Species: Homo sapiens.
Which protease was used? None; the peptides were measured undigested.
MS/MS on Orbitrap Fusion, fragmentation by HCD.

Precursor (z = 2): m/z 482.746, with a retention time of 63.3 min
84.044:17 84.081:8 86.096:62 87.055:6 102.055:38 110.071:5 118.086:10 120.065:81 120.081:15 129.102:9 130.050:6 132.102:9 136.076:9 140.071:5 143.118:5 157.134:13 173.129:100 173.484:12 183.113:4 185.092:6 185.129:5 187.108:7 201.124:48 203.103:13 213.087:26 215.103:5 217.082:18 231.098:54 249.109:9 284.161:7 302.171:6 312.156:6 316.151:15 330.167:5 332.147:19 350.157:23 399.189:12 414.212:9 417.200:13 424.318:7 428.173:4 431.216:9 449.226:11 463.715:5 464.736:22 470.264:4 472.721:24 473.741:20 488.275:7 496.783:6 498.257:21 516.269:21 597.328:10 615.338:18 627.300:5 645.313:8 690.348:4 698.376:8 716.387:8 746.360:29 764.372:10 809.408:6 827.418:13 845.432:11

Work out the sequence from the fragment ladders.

In neutral form, the 2+ precursor at m/z 482.746 has a mass of 963.477 Da.

The y-ion series, read from the C-terminus, with a start of 19.018 (water plus a proton):
y1 120.065: +101.047 = T
y2 249.109: +129.044 = E
y3 350.157: +101.048 = T
y4 449.226: +99.069 = V
y(n) 764.372: +315.146 = an unresolved gap
The gap from the last y ion to the whole peptide (MH+) is 200.11, which corresponds to possibly L/I + S, or T + V (order not shown)

b ions: N-terminus first, starting mass one proton (1.007):
b2 201.124: +200.117 = possibly L/I + S, or T + V (order not shown)
b3 302.171: +101.047 = T
b4 417.200: +115.029 = D
b5 516.269: +99.069 = V
b6 615.338: +99.069 = V
b7 716.387: +101.049 = T
b8 845.432: +129.045 = E
From: last b ion; to: whole peptide (MH+ - H2O); difference: 101.04 = T

These singly charged ions give only part of the sequence: {200.117}TDVVTET.

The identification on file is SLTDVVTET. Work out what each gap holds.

200.117 = SL (calculated 200.116)
The peptide's calculated mass is 963.476 Da.

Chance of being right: 0.99
Ion assignments:
120.065 y1
249.109 y2
350.157 y3
449.226 y4
764.372 y7
201.124 b2
302.171 b3
417.200 b4
516.269 b5
615.338 b6
716.387 b7
845.432 b8
102.055 y1-H2O
231.098 y2-H2O
332.147 y3-H2O
431.216 y4-H2O
645.313 y6-H2O
746.360 y7-H2O
183.113 b2-H2O
284.161 b3-H2O
399.189 b4-H2O
498.257 b5-H2O
597.328 b6-H2O
698.376 b7-H2O
827.418 b8-H2O
173.129 a2
488.275 a5
473.741 p-H2O^2+
187.108 int. DV-CO
215.103 int. DV
217.082 int. TD
312.156 int. LTD-H2O
316.151 int. TDV
330.167 int. LTD
84.044 immonium E-H2O
86.096 immonium L/I